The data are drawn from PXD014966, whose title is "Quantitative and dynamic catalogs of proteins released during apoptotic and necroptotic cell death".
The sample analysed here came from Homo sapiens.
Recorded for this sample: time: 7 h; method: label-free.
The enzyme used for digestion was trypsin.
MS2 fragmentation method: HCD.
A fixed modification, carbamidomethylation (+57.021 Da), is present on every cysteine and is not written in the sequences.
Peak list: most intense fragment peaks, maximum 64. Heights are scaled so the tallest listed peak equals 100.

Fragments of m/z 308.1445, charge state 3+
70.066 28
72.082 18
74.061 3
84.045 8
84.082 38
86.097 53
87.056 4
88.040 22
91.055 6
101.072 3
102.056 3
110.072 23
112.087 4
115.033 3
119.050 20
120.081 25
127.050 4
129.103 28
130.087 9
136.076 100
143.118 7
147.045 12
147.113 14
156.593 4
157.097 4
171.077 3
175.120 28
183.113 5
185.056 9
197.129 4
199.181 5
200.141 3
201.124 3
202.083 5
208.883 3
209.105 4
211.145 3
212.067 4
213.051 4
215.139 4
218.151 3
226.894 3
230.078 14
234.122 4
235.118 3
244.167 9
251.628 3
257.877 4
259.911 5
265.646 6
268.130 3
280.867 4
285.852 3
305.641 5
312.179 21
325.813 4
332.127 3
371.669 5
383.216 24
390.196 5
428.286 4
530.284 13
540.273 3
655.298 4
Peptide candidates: {"YDNFAHR": "98%"}
Theoretical neutral mass: 921.4093 Da | Precursor error: +2.5 ppm | Cleavages seen: 4 of 6 | Precursor neutral mass: 921.412 Da | Order taken from the database: Y1-N3
Ion assignments:
ion	m/z
y1	175.120
y2	312.179
y2²⁺	156.593
y3	383.216
y4	530.284
y4²⁺	265.646
y6-NH3²⁺	371.669
immonium N	87.056
immonium D	88.040
immonium H	110.072
immonium R-NH3	112.087
immonium F	120.081
immonium Y	136.076